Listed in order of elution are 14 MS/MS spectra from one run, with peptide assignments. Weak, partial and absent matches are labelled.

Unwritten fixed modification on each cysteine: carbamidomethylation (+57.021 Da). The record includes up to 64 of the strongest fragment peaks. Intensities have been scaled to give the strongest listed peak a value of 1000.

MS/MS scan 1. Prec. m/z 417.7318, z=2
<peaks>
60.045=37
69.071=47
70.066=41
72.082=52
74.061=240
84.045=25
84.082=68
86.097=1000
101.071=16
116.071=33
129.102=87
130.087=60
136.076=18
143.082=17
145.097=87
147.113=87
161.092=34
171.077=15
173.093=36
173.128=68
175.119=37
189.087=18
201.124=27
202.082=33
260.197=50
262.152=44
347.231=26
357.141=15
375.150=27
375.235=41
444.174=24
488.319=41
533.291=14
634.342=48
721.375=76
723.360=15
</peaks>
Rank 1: ISTDASIK (near certain)
Precursor mass error: -0.5 ppm
Peaks accounted for: [(86.10, "Imm-L/I"), (74.06, "Imm-T"), (129.10, "y1-H2O"), (147.11, "y1"), (721.38, "y7"), (84.08, "Imm-K-NH3"), (173.13, "a2"), (130.09, "y1-NH3"), (260.20, "y2"), (634.34, "y6"), (60.05, "Imm-S"), (161.09, "internal ST-CO"), (375.15, "internal STDA"), (201.12, "b2"), (347.23, "y3"), (189.09, "internal ST"), (171.08, "internal ST-H2O"), (533.29, "y5")]

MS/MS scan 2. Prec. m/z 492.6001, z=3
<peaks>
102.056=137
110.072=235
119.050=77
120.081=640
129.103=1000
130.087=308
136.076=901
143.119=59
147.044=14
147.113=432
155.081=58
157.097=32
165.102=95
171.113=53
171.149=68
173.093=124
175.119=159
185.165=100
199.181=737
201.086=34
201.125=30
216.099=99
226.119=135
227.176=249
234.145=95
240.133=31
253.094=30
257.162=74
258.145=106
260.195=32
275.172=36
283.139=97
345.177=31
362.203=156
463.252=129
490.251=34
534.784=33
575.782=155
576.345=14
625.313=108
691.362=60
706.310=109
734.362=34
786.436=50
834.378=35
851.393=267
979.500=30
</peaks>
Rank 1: LLVGNKCDLTSQK (near certain)
Precursor mass error: -2.0 ppm
Peaks accounted for: [(129.10, "y1-H2O"), (199.18, "a2"), (147.11, "y1"), (130.09, "y1-NH3"), (851.39, "y7"), (227.18, "b2"), (362.20, "y3"), (575.78, "y10^2"), (463.25, "y4"), (173.09, "y3-NH3^2"), (625.31, "y11^2"), (258.15, "y2-NH3"), (216.10, "internal SQ"), (257.16, "y2-H2O"), (691.36, "y6"), (275.17, "y2"), (834.38, "y7-NH3"), (490.25, "y8^2"), (157.10, "internal VG"), (345.18, "y3-NH3"), (979.50, "y8"), (576.35, "y5")]

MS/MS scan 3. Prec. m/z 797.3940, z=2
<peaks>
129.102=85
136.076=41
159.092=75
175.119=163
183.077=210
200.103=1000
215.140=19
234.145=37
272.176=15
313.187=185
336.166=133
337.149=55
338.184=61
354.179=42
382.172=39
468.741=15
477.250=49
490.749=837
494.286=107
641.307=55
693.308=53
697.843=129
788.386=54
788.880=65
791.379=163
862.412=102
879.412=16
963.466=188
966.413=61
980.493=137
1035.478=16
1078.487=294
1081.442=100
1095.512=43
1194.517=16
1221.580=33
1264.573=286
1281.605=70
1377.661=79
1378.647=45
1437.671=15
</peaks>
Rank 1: AQIWDTAGQERYR (likely); else AQLWDTAGQERYR (long shot)
Peaks accounted for for the first candidate: [(200.10, "b2"), (490.75, "y8^2"), (1078.49, "y9-NH3"), (1264.57, "y10-NH3"), (183.08, "b2-NH3"), (963.47, "y8-NH3"), (313.19, "b3"), (175.12, "y1"), (791.38, "y6-NH3"), (980.49, "y8"), (697.84, "y11^2"), (494.29, "y3"), (862.41, "y7-NH3"), (1377.66, "y11-NH3"), (159.09, "Imm-W"), (1281.61, "y10"), (788.88, "parent-NH3^2"), (338.18, "y2"), (641.31, "y10^2"), (788.39, "parent-H2O^2"), (477.25, "y3-NH3"), (1095.51, "y9"), (136.08, "Imm-Y")]

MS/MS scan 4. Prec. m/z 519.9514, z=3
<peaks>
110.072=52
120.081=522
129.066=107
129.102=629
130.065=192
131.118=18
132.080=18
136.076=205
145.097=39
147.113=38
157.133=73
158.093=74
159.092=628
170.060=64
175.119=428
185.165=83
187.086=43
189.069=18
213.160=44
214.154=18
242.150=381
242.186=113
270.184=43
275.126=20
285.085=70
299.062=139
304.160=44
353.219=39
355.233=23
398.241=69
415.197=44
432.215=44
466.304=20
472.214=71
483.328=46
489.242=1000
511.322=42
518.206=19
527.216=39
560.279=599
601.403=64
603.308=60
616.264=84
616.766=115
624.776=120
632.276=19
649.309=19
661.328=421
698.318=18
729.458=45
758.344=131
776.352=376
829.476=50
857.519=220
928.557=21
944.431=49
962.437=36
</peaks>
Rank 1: IKLQIWDTAGQER (near certain)
Precursor mass error: +0.8 ppm
Peaks accounted for: [(489.24, "y4"), (159.09, "Imm-W"), (560.28, "y5"), (175.12, "y1"), (661.33, "y6"), (242.15, "internal LQ"), (776.35, "y7"), (758.34, "y7-H2O"), (242.19, "b2"), (129.07, "internal AG"), (158.09, "y1-NH3"), (472.21, "y4-NH3"), (944.43, "y8-H2O"), (483.33, "b4"), (415.20, "y3-NH3"), (304.16, "y2"), (432.22, "y3"), (962.44, "y8"), (355.23, "internal LQI"), (466.30, "b4-NH3"), (214.15, "internal LQ-CO")]

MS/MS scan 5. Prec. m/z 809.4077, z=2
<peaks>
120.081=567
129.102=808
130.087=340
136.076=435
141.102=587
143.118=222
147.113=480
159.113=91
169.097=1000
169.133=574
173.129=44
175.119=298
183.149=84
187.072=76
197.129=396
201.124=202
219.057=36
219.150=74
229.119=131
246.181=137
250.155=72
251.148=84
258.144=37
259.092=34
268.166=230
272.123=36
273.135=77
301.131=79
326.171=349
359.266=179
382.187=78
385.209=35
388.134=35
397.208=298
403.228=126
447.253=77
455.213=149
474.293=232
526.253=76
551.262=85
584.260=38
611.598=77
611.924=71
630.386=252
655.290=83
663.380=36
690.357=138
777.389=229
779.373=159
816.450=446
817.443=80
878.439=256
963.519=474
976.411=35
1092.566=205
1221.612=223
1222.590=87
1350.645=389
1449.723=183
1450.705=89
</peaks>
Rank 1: APVEEEFGEGVDLVK (near certain)
Precursor mass error: +4.6 ppm
Peaks accounted for: [(169.10, "b2"), (129.10, "y1-H2O"), (141.10, "a2"), (169.13, "internal PV-CO"), (120.08, "Imm-F"), (147.11, "y1"), (963.52, "y9"), (816.45, "y8"), (197.13, "internal PV"), (1350.65, "y12"), (326.17, "internal PVE"), (130.09, "y1-NH3"), (397.21, "b4"), (630.39, "y6"), (474.29, "y4"), (268.17, "b3"), (1221.61, "y11"), (1092.57, "y10"), (201.12, "internal VE-CO"), (1449.72, "y13"), (359.27, "y3"), (455.21, "internal PVEE"), (246.18, "y2"), (229.12, "internal VE"), (655.29, "b6"), (526.25, "b5"), (187.07, "internal GE"), (250.16, "b3-H2O"), (584.26, "internal PVEEE"), (272.12, "internal GVD"), (385.21, "internal GVDL"), (388.13, "internal EEE"), (259.09, "internal EE")]

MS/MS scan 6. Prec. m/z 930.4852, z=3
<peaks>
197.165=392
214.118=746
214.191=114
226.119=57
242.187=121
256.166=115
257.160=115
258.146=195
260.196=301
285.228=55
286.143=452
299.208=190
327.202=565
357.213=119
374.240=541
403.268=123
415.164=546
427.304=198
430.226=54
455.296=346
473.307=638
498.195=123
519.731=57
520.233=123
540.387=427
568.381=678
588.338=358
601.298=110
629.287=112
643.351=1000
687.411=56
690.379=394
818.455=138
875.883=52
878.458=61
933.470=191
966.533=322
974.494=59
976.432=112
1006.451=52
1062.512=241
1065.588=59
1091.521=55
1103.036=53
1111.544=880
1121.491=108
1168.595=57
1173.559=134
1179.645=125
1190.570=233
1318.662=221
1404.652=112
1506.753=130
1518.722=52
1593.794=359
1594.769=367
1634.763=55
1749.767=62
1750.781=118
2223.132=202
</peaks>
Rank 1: KIAAALPGMETLSSTKQEDMVDVNLK (near certain)
Precursor mass error: -0.5 ppm
Peaks accounted for: [(1111.54, "y20^2"), (214.12, "internal VN"), (568.38, "b6"), (473.31, "y4"), (327.20, "internal VNL"), (415.16, "internal PGME"), (374.24, "y3"), (540.39, "a6"), (1593.79, "y14"), (588.34, "y5"), (455.30, "b5"), (260.20, "y2"), (1062.51, "y9"), (1190.57, "y10"), (1318.66, "y11"), (427.30, "a5"), (933.47, "y8"), (818.46, "y7"), (1173.56, "y10-NH3"), (1506.75, "y13"), (1179.65, "b12-NH3"), (242.19, "b2"), (357.21, "y3-NH3"), (257.16, "internal KQ"), (256.17, "internal IAA"), (214.19, "a2"), (1065.59, "b11-H2O"), (687.41, "y6"), (285.23, "a3"), (1103.04, "y20-NH3^2")]

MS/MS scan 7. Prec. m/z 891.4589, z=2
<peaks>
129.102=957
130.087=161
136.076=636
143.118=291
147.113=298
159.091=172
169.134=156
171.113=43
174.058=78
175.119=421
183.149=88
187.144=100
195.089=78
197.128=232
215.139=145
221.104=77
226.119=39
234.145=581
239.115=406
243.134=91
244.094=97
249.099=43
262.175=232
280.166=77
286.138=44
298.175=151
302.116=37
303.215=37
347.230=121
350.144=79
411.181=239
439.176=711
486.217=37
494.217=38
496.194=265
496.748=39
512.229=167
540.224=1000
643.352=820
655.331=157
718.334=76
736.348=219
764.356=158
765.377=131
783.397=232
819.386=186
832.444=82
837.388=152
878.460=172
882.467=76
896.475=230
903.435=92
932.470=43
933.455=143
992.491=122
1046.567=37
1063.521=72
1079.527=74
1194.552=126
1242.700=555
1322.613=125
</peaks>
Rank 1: [+42.0106]-MQHTPVTIEDQLISK (near certain)
Precursor mass error: +0.2 ppm
Peaks accounted for: [(540.22, "b4"), (129.10, "y1-H2O"), (439.18, "b3"), (234.15, "y2"), (1242.70, "y11"), (239.12, "internal HT"), (147.11, "y1"), (411.18, "a3"), (197.13, "internal PV"), (736.35, "b6"), (819.39, "b7-H2O"), (512.23, "a4"), (130.09, "y1-NH3"), (655.33, "internal PVTIED"), (169.13, "internal PV-CO"), (837.39, "b7"), (298.18, "internal TPV"), (215.14, "internal TI"), (933.46, "b8-NH3"), (1194.55, "b10"), (1322.61, "b11"), (347.23, "y3"), (187.14, "internal TI-CO"), (244.09, "internal DQ"), (243.13, "internal IE"), (832.44, "y7"), (174.06, "b1"), (280.17, "internal TPV-H2O"), (221.10, "internal HT-H2O"), (718.33, "b12^2"), (882.47, "parent-H2O^2"), (1079.53, "b9"), (932.47, "b8-H2O"), (302.12, "b2"), (1046.57, "y9"), (486.22, "internal IEDQ")]

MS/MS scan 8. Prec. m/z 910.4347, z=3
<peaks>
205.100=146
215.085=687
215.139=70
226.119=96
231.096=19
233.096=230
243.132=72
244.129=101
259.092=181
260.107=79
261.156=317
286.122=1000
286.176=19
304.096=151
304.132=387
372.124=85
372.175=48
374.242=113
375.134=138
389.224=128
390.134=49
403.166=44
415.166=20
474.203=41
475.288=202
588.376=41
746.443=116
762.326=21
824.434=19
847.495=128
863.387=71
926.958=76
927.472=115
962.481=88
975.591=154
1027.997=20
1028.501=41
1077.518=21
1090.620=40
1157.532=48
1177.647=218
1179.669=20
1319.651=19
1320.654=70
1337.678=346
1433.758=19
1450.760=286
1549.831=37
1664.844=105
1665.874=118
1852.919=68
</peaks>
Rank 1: MTAIEEMAGMDVLCSDKTGTLTLNK (near certain)
Precursor mass error: +1.1 ppm
Peaks accounted for: [(286.12, "b3-H2O"), (215.09, "b2-H2O"), (304.13, "b3"), (1337.68, "y12"), (261.16, "y2"), (1450.76, "y13"), (233.10, "b2"), (1177.65, "y11"), (475.29, "y4"), (259.09, "internal EE"), (975.59, "y9"), (304.10, "internal GMD"), (205.10, "a2"), (375.13, "internal AGMD"), (847.50, "y8"), (746.44, "y7"), (374.24, "y3"), (1664.84, "y15"), (244.13, "y2-NH3"), (962.48, "y18^2"), (372.12, "internal EEM-H2O"), (260.11, "internal MAG"), (926.96, "y17^2"), (243.13, "internal IE"), (215.14, "internal TL"), (1320.65, "y12-NH3"), (1852.92, "y17"), (390.13, "internal EEM"), (372.18, "internal IEE"), (403.17, "internal GMDV"), (588.38, "y5"), (1028.50, "y19^2 isotope"), (1090.62, "y10"), (1549.83, "y14"), (1028.00, "y19^2"), (286.18, "y5-NH3^2"), (1319.65, "y12-H2O"), (231.10, "internal EE-CO")]

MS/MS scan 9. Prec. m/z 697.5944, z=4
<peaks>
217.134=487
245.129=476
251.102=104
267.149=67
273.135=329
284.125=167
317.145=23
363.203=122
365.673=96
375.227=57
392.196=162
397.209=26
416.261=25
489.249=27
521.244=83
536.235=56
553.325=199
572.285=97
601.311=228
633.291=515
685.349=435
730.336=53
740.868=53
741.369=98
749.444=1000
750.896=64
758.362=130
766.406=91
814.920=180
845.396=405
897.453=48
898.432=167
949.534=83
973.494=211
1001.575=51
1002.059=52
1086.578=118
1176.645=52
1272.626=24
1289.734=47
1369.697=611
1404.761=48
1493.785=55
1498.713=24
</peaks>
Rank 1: DYKEPPPAPFFEPGELKSWSFYR (near certain)
Precursor mass error: +3.7 ppm
Protein: Probable aquaporin PIP1-5 (PIP1-5, Q8LAA6)
Peaks accounted for: [(1369.70, "y11"), (633.29, "b5"), (217.13, "internal PF-CO"), (245.13, "internal PF"), (685.35, "y11^2"), (845.40, "y6"), (973.49, "y7"), (284.13, "internal EPG"), (898.43, "b8"), (392.20, "internal PFF"), (758.36, "y5"), (363.20, "internal PPPA"), (1086.58, "y8"), (251.10, "a2"), (741.37, "y12-NH3^2"), (572.29, "y4"), (365.67, "b6^2"), (521.24, "internal PFFE"), (536.24, "b4"), (730.34, "b6"), (740.87, "y12-H2O^2"), (489.25, "b9-H2O^2"), (397.21, "internal PGEL"), (1272.63, "y10"), (1498.71, "y12"), (317.15, "b5^2")]
Likely also present: NWPPFFPLIHHDIANEIPVHLQR (4+), giving y3 416.26, y6 749.44, y10 1176.65, y11 1289.73, y12 1404.76

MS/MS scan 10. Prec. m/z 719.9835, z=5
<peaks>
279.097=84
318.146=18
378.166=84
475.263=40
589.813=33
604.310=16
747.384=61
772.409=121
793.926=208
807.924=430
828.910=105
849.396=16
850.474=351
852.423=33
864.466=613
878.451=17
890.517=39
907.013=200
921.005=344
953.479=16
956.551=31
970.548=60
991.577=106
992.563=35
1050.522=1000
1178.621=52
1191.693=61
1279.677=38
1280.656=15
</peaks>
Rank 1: YRAITSAYYRGALGALLVYDVTKPTTFENVSR (very likely)
Precursor mass error: -0.7 ppm
Peaks accounted for: [(1050.52, "y9"), (864.47, "b16^2"), (807.92, "b15^2"), (921.01, "b17^2"), (772.41, "b14^2"), (828.91, "y14^2"), (279.10, "internal YD"), (378.17, "internal VYD"), (747.38, "y13^2"), (970.55, "b18^2"), (1178.62, "y10"), (475.26, "y4"), (1279.68, "y11"), (852.42, "y7"), (589.81, "y10^2"), (878.45, "y15^2"), (953.48, "y8"), (604.31, "y5")]

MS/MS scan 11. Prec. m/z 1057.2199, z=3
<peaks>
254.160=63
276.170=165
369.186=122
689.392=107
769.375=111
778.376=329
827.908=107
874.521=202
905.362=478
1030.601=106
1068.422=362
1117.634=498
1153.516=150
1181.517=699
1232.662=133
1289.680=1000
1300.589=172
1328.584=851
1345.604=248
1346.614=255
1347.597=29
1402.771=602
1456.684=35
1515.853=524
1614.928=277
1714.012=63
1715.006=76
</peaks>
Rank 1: RPDEEYDYLFKVVLIGDSGVGKSNLLSR (near certain)
Precursor mass error: -2.4 ppm
Peaks accounted for: [(1289.68, "y13"), (1328.58, "b10"), (1181.52, "b9"), (1402.77, "y14"), (1515.85, "y15"), (1117.63, "y11"), (905.36, "b7"), (1068.42, "b8"), (778.38, "b12^2"), (1614.93, "y16"), (874.52, "y8"), (1300.59, "a10"), (276.17, "internal FK"), (1153.52, "a9"), (1232.66, "y12"), (369.19, "b3"), (769.38, "b12-H2O^2"), (689.39, "y6"), (827.91, "b13^2"), (1030.60, "y10"), (1715.01, "y17 isotope"), (254.16, "b2"), (1714.01, "y17"), (1456.68, "b11")]

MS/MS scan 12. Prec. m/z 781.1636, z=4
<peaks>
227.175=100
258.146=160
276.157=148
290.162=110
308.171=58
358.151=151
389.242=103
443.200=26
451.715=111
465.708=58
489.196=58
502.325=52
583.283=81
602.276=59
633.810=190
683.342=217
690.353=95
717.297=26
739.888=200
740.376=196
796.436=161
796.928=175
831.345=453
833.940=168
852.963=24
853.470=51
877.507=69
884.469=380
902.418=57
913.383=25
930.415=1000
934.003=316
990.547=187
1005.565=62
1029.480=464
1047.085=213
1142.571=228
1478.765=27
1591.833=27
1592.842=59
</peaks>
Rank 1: YGHMIDNVVLIVTGTLHERDVQELIEK (near certain)
Precursor mass error: -0.8 ppm
Peaks accounted for: [(930.42, "b8"), (1029.48, "b9"), (831.35, "b7"), (884.47, "y15^2"), (934.00, "y16^2"), (1142.57, "b10"), (1047.09, "y18^2"), (990.55, "y17^2"), (796.93, "y13-NH3^2"), (833.94, "y14^2"), (796.44, "y13-H2O^2"), (258.15, "y2-H2O"), (358.15, "b3"), (276.16, "y2"), (389.24, "y3"), (227.18, "internal LI"), (1592.84, "y13-NH3"), (602.28, "b5"), (489.20, "b4"), (465.71, "b8^2"), (902.42, "a8"), (502.33, "y4"), (1591.83, "y13-H2O"), (717.30, "b6"), (913.38, "b8-NH3")]

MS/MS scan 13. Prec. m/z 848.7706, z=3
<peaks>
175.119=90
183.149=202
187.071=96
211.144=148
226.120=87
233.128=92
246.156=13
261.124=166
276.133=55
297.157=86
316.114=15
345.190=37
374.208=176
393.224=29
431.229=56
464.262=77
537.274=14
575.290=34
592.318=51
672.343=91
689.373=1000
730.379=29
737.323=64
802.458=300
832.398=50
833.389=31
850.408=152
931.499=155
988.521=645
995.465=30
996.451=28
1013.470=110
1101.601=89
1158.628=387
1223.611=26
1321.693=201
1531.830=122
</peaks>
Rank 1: FQGGSPYIYPLYGLGELPQAFAR (near certain)
Precursor mass error: +2.0 ppm
Peaks accounted for: [(689.37, "y6"), (988.52, "y9"), (1158.63, "y11"), (802.46, "y7"), (183.15, "internal PL-CO"), (1321.69, "y12"), (374.21, "internal PYI"), (261.12, "internal PY"), (931.50, "y8"), (850.41, "b8"), (211.14, "internal PL"), (1531.83, "y14"), (1013.47, "b9"), (187.07, "internal GE"), (233.13, "internal PY-CO"), (672.34, "y6-NH3"), (175.12, "y1"), (1101.60, "y10"), (226.12, "internal PQ"), (297.16, "internal PQA"), (464.26, "y4"), (737.32, "b7"), (431.23, "internal PLYG"), (276.13, "b2"), (592.32, "y5"), (832.40, "b8-H2O"), (345.19, "y6^2"), (575.29, "y5-NH3"), (833.39, "b8-NH3"), (995.47, "b9-H2O"), (393.22, "y3"), (996.45, "b9-NH3"), (1223.61, "b11"), (537.27, "internal PYIY"), (246.16, "y2")]

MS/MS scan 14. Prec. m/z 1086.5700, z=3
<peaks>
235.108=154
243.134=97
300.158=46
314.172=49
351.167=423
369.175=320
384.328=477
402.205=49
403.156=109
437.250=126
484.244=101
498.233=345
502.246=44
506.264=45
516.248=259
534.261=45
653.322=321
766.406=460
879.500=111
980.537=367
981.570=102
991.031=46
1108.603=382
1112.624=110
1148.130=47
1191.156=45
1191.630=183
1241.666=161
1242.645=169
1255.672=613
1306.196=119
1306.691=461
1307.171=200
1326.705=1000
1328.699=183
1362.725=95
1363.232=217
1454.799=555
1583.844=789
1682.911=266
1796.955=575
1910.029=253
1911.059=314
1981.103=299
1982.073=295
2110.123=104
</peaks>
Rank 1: EGLSFIETSALEALNVEKAFQTILSEVYR (near certain)
Precursor mass error: +0.4 ppm
Peaks accounted for: [(1326.71, "y11"), (1583.84, "y13"), (1255.67, "y10"), (1796.96, "y15"), (1454.80, "y12"), (766.41, "y6"), (1108.60, "y9"), (980.54, "y8"), (653.32, "y5"), (369.18, "b4-H2O"), (1981.10, "y17"), (1682.91, "y14"), (516.25, "b5-H2O"), (1910.03, "y16"), (1363.23, "y24^2 isotope"), (1241.67, "y22^2"), (235.11, "internal SF"), (437.25, "y3"), (1306.20, "y23^2"), (879.50, "y7"), (2110.12, "y18"), (243.13, "internal IE"), (1362.73, "y24^2"), (314.17, "internal ALE"), (300.16, "b3"), (991.03, "y17^2"), (534.26, "b5"), (506.26, "a5"), (1191.16, "y21^2")]

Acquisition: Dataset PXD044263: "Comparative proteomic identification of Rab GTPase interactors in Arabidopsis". Sample origin: Arabidopsis thaliana. The sample: strain: Col-0; material: roots; treatment: naphthyl acetic acid; dose: 5 µM; time: 3 days after treatment (17 days growth); medium: 0.3x Murashige and Skoog, 1% sucrose, liquid; extract: anti-GFP co-immunoprecipitation of crosslinked microsomes. Proteins were cut into peptides with trypsin. Recorded on Q Exactive.